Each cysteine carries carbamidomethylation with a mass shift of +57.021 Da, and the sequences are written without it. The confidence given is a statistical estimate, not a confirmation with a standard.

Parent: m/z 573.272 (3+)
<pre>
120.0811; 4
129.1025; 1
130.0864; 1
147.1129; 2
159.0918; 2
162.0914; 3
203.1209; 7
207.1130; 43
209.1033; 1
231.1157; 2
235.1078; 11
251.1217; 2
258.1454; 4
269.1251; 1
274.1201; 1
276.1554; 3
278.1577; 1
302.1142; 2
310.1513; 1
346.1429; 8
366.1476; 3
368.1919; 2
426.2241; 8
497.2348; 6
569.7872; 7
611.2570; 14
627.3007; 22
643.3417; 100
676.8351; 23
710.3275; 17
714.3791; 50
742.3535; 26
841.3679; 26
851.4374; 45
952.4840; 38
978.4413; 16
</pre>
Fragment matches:
| m/z | ion |
|---|---|
| 147.1129 | y1 +K |
| 276.1554 | y2 +E |
| 643.3417 | y6 |
| 714.3791 | y7 +A |
| 851.4374 | y8 +H |
| 426.2241 | y8^2 |
| 952.4840 | y9 +T |
| 569.7872 | y10^2 +W |
| 627.3007 | y11^2 +N(deam) |
| 676.8351 | y12^2 +V |
| 742.3535 | y13^2 +M |
| 235.1078 | b2 +SF |
| 366.1476 | b3 +M |
| 129.1025 | y1-H2O |
| 130.0864 | y1-NH3 |
| 258.1454 | y2-H2O |
| 207.1130 | a2 |
| 203.1209 | int MV-CO |
| 209.1033 | int HA |
| 231.1157 | int MV |
| 269.1251 | int PGN |
| 274.1201 | int N(deam)W-CO |
| 302.1142 | int N(deam)W |
| 310.1513 | int THA |
| 346.1429 | int MVN(deam) |
| 368.1919 | int PGNV |
| 497.2348 | int PGNVE |
| 120.0811 | F immonium |
| 159.0918 | W immonium |
Candidate: SFMVN(deam)WTHAPGNVEK - very high
Modified residues: deamidation on N5
Elemental formula: C77H112N20O23S
Theoretical neutral mass: 1716.7930 Da
Matched intensity: 84%
Protein: Collagen alpha-1(XIV) chain (COL14A1, Q05707)
Residues: 368-382
Stretches of unproven order: S1-F2, P10-V13

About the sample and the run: Sampled organism(s): Homo sapiens. Sample details: clinical group: ovarian cancer metastasis; extract: ECM enrichment, urea solubilization, trypsin digest. The protein sample was treated with trypsin for digestion. Data were collected on Q Exactive.